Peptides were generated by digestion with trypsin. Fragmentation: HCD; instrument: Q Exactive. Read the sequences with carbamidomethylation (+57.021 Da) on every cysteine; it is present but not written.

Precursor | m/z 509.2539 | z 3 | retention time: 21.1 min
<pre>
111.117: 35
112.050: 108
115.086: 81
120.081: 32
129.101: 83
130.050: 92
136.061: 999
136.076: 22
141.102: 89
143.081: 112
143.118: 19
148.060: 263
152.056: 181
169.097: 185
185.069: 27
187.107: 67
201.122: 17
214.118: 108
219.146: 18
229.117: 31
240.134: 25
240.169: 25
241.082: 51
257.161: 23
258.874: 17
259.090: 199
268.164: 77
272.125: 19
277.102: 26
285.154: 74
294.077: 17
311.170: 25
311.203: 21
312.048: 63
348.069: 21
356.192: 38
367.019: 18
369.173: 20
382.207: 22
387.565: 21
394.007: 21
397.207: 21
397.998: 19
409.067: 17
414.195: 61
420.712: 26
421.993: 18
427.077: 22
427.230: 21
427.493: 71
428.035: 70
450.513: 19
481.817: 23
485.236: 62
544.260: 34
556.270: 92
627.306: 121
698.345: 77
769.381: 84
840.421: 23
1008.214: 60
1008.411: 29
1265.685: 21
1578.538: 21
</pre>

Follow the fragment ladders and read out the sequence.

Since the precursor at m/z 509.2539 has charge 3+, its neutral mass is 1524.740 Da.

The y ions, taken from the C-terminus, build up from water plus a proton (19.018):
y1 148.060: +129.042 = E
y2 277.102: +129.042 = E
y ion 544.260: +267.158 = residues not identified by this step
Between the last y ion and the whole peptide (MH+): 981.49 = residues not identified by this step

b ladder, read from the N-terminal end, beginning with a proton (1.007):
b2 143.081: +142.074 = possibly A + A
b3 214.118: +71.037 = A
b4 285.154: +71.036 = A
b5 414.195: +129.041 = E
b6 485.236: +71.041 = A
b7 556.270: +71.034 = A
b8 627.306: +71.036 = A
b9 698.345: +71.039 = A
b10 769.381: +71.036 = A
b11 840.421: +71.040 = A

From b 840.421, y 544.260 and the neutral mass: 142.07 = possibly A + A

Putting the steps together: [142.074]AAEAAAAAA[142.07][267.158]EE. This is not a full sequence.

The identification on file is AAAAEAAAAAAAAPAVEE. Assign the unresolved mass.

Gap 142.074 -> AA (142.074)
Gap 142.07 -> AA (142.074)
Gap 267.158 -> PAV (267.158)
The peptide's calculated mass is 1524.742 Da.

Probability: 99%
Peak annotations: 148.06 is y(1), 259.09 is y(2)-H2O, 627.31 is b(8), 143.08 is b(2), 214.12 is b(3), 130.05 is y(1)-H2O, 556.27 is b(7), 769.38 is b(10), 115.09 is a(2), 698.35 is b(9), 268.16 is int. PAV, 285.15 is b(4), 485.24 is b(6), 414.20 is b(5), 544.26 is y(5), 277.10 is y(2), 240.13 is int. AAP, 311.17 is int. AAAP, 257.16 is a(4), 840.42 is b(11), 397.21 is int. PAVE, 272.13 is int. AAE